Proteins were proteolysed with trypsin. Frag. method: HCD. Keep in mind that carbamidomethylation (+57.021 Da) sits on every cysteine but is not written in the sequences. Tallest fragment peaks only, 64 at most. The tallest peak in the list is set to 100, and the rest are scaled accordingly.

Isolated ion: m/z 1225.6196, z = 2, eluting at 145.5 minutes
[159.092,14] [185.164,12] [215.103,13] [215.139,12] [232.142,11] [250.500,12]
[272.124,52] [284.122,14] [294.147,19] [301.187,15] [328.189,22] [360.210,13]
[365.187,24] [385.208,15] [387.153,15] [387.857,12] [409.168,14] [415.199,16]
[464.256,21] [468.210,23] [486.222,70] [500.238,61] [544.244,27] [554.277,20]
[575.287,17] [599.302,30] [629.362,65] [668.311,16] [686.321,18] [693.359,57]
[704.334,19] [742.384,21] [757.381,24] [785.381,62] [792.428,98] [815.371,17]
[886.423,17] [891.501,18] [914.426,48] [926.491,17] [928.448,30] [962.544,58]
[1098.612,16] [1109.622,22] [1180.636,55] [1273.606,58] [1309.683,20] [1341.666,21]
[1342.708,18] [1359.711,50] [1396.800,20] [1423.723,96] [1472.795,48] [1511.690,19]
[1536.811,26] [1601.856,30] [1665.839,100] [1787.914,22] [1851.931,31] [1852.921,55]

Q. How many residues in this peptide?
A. Its length is 22 residues.

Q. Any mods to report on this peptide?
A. Yes, it is modified: oxidation on M21.

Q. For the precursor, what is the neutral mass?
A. Taking the proton mass 1.00728 off the m/z and then multiplying by 2 gives 2449.225 Da.

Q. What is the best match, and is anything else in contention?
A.
- VGDVDLWEINEAFAVVTQVAM[+15.9949]K (99%)

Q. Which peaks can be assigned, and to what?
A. 1665.839 -> y15 | 792.428 -> y7 | 1423.723 -> y13 | 486.222 -> b5 | 629.362 -> y6-CH4SO | 785.381 -> b7 | 962.544 -> y9 | 693.359 -> y6 | 1180.636 -> y11 | 1852.921 -> y16 isotope | 272.124 -> b3 | 914.426 -> b8 | 1851.931 -> y16 | 599.302 -> b6 | 1601.856 -> y15-CH4SO | 544.244 -> int(DLWE) | 1536.811 -> y14 | 365.187 -> y3 | 468.210 -> b5-H2O | 1109.622 -> y10 | 328.189 -> int(VDL) | 464.256 -> y4 | 1309.683 -> y12 | 294.147 -> y2 | 891.501 -> y8 | 575.287 -> y5-NH3 | 415.199 -> int(DLW) | 387.153 -> int(GDVD) | 301.187 -> y3-CH4SO | 159.092 -> imm. W | 215.103 -> int(DV)

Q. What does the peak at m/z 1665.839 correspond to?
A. m/z 1665.839: y15, the last 15 residues (EINEAFAVVTQVAMK), charge 1+.

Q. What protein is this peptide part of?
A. Acetyl-CoA acetyltransferase (B9G79_08670, A0A1Z3N832, Bdellovibrio bacteriovorus), residues 306 to 327.